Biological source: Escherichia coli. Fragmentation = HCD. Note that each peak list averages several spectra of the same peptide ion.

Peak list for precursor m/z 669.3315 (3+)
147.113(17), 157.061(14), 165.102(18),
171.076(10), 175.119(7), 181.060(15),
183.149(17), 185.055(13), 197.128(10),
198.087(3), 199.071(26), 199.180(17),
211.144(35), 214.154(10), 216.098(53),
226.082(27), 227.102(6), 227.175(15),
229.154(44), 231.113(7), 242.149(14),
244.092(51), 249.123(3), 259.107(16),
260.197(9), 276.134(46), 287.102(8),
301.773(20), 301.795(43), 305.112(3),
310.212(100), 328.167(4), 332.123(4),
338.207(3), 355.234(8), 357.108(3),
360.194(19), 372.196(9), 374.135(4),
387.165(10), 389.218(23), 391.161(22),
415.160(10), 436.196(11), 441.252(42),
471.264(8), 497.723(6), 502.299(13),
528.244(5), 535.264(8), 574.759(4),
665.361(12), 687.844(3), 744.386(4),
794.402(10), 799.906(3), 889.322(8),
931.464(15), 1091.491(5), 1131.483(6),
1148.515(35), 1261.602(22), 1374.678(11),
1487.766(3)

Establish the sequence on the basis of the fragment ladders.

The precursor's neutral mass is 2004.973 Da, given m/z 669.3315 and charge 3+.

y-ion ladder, read starting at the C-terminus, from H2O plus a proton (19.018):
y1 147.113: +128.095 = K
y2 260.197: +113.084 = L/I
y4 502.299: +242.102 = a gap consistent with N + Q
y5 665.361: +163.062 = Y
y6 794.402: +129.041 = E
y7 931.464: +137.062 = H
y(n) 1091.491: +160.027 = a gap consistent with C + G
y(n) 1148.515: +57.024 = G
y(n) 1261.602: +113.087 = L/I
y(n) 1374.678: +113.076 = L/I
y(n) 1487.766: +113.088 = L/I
Spacing between the final y ion and MH+: 518.21 = an unassigned stretch

b series, N-terminal end first, starting from the mass of a proton (1.007):
b2 244.092: +243.085 = a gap consistent with D + Q, or E + N, or G + W
b3 391.161: +147.069 = F

b 391.161 plus y 1487.766 differs from the neutral mass plus two protons by 128.06 = Q

The steps fix <243.085>FQLLLG<160.027>HEY<242.102>LK, where a mass stands for residues that they leave open. L stands for leucine or isoleucine, which have the same mass.

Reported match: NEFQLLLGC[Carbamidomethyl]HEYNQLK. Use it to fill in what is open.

NE accounts for the 243.085 gap (calc. 243.086).
C[Carbamidomethyl] accounts for the 160.027 gap (calc. 160.031).
NQ accounts for the 242.102 gap (calc. 242.102).
Peptide mass: 2004.973 Da (calculated).

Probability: 99%
Peaks accounted for:
147.11 y(1)
260.20 y(2)
502.30 y(4)
665.36 y(5)
794.40 y(6)
931.46 y(7)
1091.49 y(8)
1148.52 y(9)
574.76 y(9)^2+
1261.60 y(10)
1374.68 y(11)
687.84 y(11)^2+
1487.77 y(12)
744.39 y(12)^2+
244.09 b(2)
391.16 b(3)
1131.48 y(9)-NH3
799.91 y(13)-NH3^2+
226.08 b(2)-H2O
374.14 b(3)-NH3
216.10 a(2)
355.23 int QLL
389.22 int FQL